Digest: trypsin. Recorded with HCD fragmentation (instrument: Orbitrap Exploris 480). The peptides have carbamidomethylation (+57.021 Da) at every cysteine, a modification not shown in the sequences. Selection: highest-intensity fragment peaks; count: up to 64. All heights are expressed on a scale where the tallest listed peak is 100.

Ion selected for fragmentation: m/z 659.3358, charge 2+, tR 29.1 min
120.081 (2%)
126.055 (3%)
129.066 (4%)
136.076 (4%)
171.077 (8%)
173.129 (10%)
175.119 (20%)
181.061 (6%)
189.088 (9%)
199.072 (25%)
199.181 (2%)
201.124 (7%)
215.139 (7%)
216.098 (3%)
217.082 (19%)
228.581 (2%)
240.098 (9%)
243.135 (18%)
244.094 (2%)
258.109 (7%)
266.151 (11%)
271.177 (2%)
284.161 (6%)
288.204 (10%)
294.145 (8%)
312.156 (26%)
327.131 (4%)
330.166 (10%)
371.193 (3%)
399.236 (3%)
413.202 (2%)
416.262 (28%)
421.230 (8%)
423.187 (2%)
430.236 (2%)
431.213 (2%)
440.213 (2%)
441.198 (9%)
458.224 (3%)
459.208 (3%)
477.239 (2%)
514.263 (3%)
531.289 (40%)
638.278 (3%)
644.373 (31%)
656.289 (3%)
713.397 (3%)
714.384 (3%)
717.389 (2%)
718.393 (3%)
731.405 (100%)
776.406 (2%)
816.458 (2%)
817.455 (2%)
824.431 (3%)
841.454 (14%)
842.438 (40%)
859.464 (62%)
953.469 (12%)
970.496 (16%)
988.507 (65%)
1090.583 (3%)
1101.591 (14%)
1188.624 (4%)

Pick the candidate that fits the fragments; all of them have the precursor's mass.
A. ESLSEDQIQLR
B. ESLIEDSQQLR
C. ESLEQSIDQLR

Option C: ESLEQSIDQLR.

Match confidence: almost certain
Peak assignments: 175.12 [y1], 288.20 [y2], 416.26 [y3], 531.29 [y4], 644.37 [y5], 731.41 [y6], 859.46 [y7], 430.24 [y7^2+], 988.51 [y8], 1101.59 [y9], 1188.62 [y10], 217.08 [b2], 330.17 [b3], 459.21 [b4], 271.18 [y2-17], 399.24 [y3-17], 514.26 [y4-17], 713.40 [y6-18], 714.38 [y6-17], 841.45 [y7-18], 842.44 [y7-17], 421.23 [y7-18^2+], 970.50 [y8-18], 199.07 [b2-18], 312.16 [b3-18], 441.20 [b4-18], 656.29 [b6-18], 189.09 [a2], 431.21 [a4], 173.13 [int. SL-28], 201.12 [int. SL], 215.14 [int. LE-28], 216.10 [int. QS], 240.10 [int. EQ-18], 243.14 [int. LE], 244.09 [int. DQ], 258.11 [int. EQ], 371.19 [int. LEQ], 458.22 [int. SLEQ]